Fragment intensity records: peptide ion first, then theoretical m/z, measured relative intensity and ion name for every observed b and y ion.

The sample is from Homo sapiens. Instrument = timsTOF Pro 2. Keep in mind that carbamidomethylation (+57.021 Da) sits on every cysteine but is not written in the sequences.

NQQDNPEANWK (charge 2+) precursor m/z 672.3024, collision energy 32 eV
```text
333.192 743 y_2
447.235 666 y_3
486.194 999 b_4
518.272 679 y_4
600.237 410 b_5
647.315 307 y_5
744.367 897 y_6
858.410 320 y_7
973.437 628 y_8
1101.496 781 y_9
1197.492 295 b_10
```

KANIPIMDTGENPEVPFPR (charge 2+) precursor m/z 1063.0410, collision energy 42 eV
```text
427.266 999 b_4
516.293 362 y_4
615.361 774 y_5
637.403 687 b_6
768.444 400 b_7
841.457 137 y_7
883.471 575 b_8
1242.611 874 y_11
1284.625 125 b_12
```

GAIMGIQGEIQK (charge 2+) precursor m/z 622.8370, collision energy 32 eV
```text
242.150 529 b_3
430.212 176 b_5
517.298 729 y_4
574.320 611 y_5
671.354 540 b_7
702.378 141 y_6
815.462 670 y_7
857.419 870 b_9
872.484 694 y_8
970.503 470 b_10
1003.524 999 y_9
1098.561 400 b_11
```

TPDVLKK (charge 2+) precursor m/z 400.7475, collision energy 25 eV
```text
275.208 701 y_2
314.135 217 b_3
388.292 146 y_3
413.203 257 b_4
487.360 348 y_4
526.287 358 b_5
602.387 999 y_5
654.382 247 b_6
699.440 575 y_6
```

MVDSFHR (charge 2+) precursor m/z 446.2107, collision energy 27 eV
```text
231.116 66 b_2
346.143 40 b_3
459.246 61 y_3
546.278 335 y_4
661.305 999 y_5
717.302 42 b_6
760.374 263 y_6
```

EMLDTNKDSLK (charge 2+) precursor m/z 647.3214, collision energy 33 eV
```text
260.197 624 y_2
261.090 971 b_2
347.229 833 y_3
374.174 749 b_3
462.256 888 y_4
489.201 569 b_4
590.249 444 b_5
704.292 194 b_6
704.394 652 y_6
805.441 624 y_7
920.468 569 y_8
947.414 291 b_8
1033.552 736 y_9
1034.446 708 b_9
1147.530 999 b_10
1164.593 666 y_10
```

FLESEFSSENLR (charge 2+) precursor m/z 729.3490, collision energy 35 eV
```text
261.160 292 b_2
288.203 130 y_2
390.202 495 b_3
402.246 289 y_3
477.234 209 b_4
531.289 310 y_4
606.277 224 b_5
618.321 645 y_5
705.353 610 y_6
753.345 271 b_6
840.377 165 b_7
852.421 999 y_7
927.409 29 b_8
981.464 144 y_8
1068.496 245 y_9
1170.495 136 b_10
1197.538 310 y_10
1310.622 206 y_11
```

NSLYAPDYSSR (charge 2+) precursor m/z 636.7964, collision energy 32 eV
```text
478.230 644 b_4
512.246 744 y_4
627.273 255 y_5
724.326 733 y_6
795.363 999 y_7
924.410 278 b_8
958.427 477 y_8
1011.442 311 b_9
1071.510 255 y_9
1158.543 644 y_10
```

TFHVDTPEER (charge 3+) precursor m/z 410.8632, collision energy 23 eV
```text
265.632 215 y_4²⁺
304.162 234 y_2
316.156 122 y_5²⁺
386.182 150 b_3
433.204 270 y_3
485.251 105 b_4
491.733 124 y_8²⁺
530.257 999 y_4
565.267 249 y_9²⁺
600.278 70 b_5
631.305 63 y_5
701.325 242 b_6
746.332 70 y_6
845.400 124 y_7
927.421 67 b_8
```

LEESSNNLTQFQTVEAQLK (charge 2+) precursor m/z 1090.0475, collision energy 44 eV
```text
388.255 615 y_3
459.209 781 b_4
459.293 704 y_4
546.241 999 b_5
588.335 743 y_5
660.284 640 b_6
687.404 410 y_6
774.326 307 b_7
788.451 833 y_7
887.411 704 b_8
916.510 461 y_8
988.458 653 b_9
1063.578 615 y_9
1116.517 666 b_10
1191.637 628 y_10
1263.585 717 b_11
1292.684 141 y_11
```